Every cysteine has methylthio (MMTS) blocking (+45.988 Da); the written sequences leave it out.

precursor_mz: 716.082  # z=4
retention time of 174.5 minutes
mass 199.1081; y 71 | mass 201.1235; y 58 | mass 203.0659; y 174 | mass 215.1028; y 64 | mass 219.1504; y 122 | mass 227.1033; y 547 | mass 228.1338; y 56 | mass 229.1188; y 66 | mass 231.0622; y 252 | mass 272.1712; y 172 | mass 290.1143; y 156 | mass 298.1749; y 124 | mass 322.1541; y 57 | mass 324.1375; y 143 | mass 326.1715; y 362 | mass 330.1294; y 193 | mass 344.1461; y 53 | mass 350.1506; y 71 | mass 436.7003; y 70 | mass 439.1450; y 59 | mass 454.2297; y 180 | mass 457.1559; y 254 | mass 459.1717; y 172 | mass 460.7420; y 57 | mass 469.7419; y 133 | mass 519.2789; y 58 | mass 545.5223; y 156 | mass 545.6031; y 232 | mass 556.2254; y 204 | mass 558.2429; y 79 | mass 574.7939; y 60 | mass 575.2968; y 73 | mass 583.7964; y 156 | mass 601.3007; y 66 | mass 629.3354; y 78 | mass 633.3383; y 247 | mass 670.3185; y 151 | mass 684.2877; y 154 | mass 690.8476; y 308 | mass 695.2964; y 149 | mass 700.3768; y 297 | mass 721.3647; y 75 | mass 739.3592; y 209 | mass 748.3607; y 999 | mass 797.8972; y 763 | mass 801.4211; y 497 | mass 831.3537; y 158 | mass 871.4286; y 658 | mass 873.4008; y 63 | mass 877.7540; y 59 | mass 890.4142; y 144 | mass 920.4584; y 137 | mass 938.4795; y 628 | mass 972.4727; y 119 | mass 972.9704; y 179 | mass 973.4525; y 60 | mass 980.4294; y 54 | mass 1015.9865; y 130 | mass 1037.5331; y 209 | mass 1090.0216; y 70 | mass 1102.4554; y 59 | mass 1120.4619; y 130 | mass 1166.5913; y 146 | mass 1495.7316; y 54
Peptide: DDPEVQFSW(+15.99)FVDDVEVHTAQTQPR
Probability: 0.90
Chemical formula: C126H181N33O44 | Matched intensity: 86% | Cleavages seen: 18 of 23 | Neutral mass: 2860.299 Da
Peak identities: 272.1712 [y2], 629.3354 [y5], 700.3768 [y6], 801.4211 [y7], 938.4795 [y8], 469.7419 [y8^2], 1037.5331 [y9], 519.2789 [y9^2], 1166.5913 [y10], 583.7964 [y10^2], 633.3383 [y11^2], 690.8476 [y12^2], 1495.7316 [y13], 748.3607 [y13^2], 797.8972 [y14^2], 871.4286 [y15^2], 972.4727 [y16^2], 1015.9865 [y17^2], 877.7540 [y22^3], 231.0622 [b2], 457.1559 [b4], 556.2254 [b5], 684.2877 [b6], 831.3537 [b7], 1120.4619 [b9], 920.4584 [y8-H2O], 460.7420 [y8-H2O^2], 574.7939 [y10-H2O^2], 739.3592 [y13-H2O^2], 439.1450 [b4-H2O], 1102.4554 [b9-H2O], 203.0659 [a2], 199.1081 [internal PE-CO], 201.1235 [internal EV-CO], 215.1028 [internal VD], 227.1033 [internal PE], 228.1338 [internal VQ], 229.1188 [internal EV], 290.1143 [internal SW(+15.99)], 322.1541 [internal W(+15.99)F-CO], 326.1715 [internal PEV], 330.1294 [internal VDD], 344.1461 [internal DVE], 350.1506 [internal W(+15.99)F], 454.2297 [internal PEVQ], 459.1717 [internal DDVE], 601.3007 [internal PEVQF], 575.2968 [y10-H2O^2 13C], 972.9704 [y16^2 13C]

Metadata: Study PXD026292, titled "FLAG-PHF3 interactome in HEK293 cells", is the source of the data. Sample species: Homo sapiens. The study identifies PHF3 as a reader of the phosphorylated RNA polymerase II C-terminal domain and a regulator of transcription and mRNA stability. This dataset maps the PHF3 interactome: FLAG-tagged PHF3 was transiently expressed in HEK293T cells and immunoprecipitated with anti-FLAG beads, with empty-vector immunoprecipitations as controls, across several independent experiments. Recorded for this sample: strain: HEK293T; material: cells (anti-FLAG immunoprecipitate); treatment: empty vector control; time: 48 h after transfection; extract: glycine eluate, trypsin digest. Digested with trypsin. The peptide ions were fragmented by HCD; the mass spectrometer was Q Exactive.